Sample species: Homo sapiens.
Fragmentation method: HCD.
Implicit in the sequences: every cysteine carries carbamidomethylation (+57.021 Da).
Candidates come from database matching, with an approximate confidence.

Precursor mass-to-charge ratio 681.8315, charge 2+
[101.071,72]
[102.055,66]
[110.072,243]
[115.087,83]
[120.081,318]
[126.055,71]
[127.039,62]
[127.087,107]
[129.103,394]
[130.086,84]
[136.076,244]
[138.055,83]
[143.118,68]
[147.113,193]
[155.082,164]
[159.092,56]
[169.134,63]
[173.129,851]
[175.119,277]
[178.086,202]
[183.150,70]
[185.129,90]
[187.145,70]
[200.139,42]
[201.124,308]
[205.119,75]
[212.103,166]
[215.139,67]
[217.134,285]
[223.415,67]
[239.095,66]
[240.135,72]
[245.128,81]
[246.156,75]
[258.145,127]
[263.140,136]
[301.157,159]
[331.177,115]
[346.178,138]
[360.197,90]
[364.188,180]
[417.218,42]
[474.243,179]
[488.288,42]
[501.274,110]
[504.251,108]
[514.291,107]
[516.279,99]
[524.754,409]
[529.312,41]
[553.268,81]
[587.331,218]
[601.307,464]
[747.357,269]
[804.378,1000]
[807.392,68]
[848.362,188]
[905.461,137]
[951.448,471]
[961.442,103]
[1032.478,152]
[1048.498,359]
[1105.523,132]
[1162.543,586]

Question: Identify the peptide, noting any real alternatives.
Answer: SLGGPFGCLNNAR (confidence 99%)

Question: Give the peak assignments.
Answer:
imm. F 120.081
GP-CO internal 127.087
GP internal 155.082
a2+ 173.129
y1+ 175.119
b2+ 201.124
GGP internal 212.103
PF-CO internal 217.134
b3-H2O+ 240.135
PF internal 245.128
y2+ 246.156
b3+ 258.145
y3+ 360.197
y4+ 474.243
y9++ 524.754
y10++ 553.268
y5+ 587.331
y6+ 747.357
y7+ 804.378
y8+ 951.448
y9+ 1048.498
y10+ 1105.523
y11+ 1162.543

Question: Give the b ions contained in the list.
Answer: b2 and b3.

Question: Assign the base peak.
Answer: Peak m/z 804.378 -> y7+: the last 7 residues (GCLNNAR), charge 1+.